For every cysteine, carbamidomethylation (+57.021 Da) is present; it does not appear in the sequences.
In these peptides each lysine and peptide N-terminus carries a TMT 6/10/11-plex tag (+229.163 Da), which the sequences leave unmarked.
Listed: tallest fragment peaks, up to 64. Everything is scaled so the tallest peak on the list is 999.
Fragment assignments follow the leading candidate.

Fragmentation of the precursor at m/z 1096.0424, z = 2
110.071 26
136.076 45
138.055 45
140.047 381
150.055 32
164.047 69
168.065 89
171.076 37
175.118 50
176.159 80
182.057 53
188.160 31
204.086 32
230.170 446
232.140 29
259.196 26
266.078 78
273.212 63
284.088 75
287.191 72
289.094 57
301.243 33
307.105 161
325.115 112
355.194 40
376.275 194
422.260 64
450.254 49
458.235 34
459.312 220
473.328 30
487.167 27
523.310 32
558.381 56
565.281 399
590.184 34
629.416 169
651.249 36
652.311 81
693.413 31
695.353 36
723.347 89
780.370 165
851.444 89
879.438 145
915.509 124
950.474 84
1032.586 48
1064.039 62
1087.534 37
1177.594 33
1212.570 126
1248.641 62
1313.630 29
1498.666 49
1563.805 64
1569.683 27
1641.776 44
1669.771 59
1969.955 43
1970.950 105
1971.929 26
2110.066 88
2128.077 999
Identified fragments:
imm Y: 136.076
tag ion: 230.170
a1: 259.196
b1: 287.191
y1: 376.275
a2: 422.260
b2: 450.254
y2-CH4SO: 459.312
y2: 523.310
y3-CH4SO: 558.381
b3: 565.281
y4-CH4SO: 629.416
b4: 652.311
y4: 693.413
a5: 695.353
b5: 723.347
b6: 780.370
a7: 851.444
b7: 879.438
y7-CH4SO: 915.509
b8: 950.474
precursor-CH4SO 2+: 1064.039
precursor-NH3 2+: 1087.534
y9-CH4SO: 1177.594
b10: 1212.570
y10-CH4SO: 1248.641
b13: 1498.666
Peptide matches: {"GYDSAGVAFDGNDAVM[+15.9949]K": 0.99}
Formula: C89[13C]8H149N21[15N]2O32S | Error: +1.5 ppm | Matched intensity: 48% | Cleavages seen: 12 of 16 | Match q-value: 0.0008 | From protein: glutamine--fructose-6-phosphate transaminase (isomerizing) (NEMVEDRAFT_v1g175439, A7SXV0) | Location: 34-50 | Residues the ladder does not order: F9-D10, G11-D13, A14-V15

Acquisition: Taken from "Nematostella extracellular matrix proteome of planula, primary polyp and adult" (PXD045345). The specimen is from Nematostella vectensis. Proteolysis: trypsin. Instrument of acquisition: Q Exactive.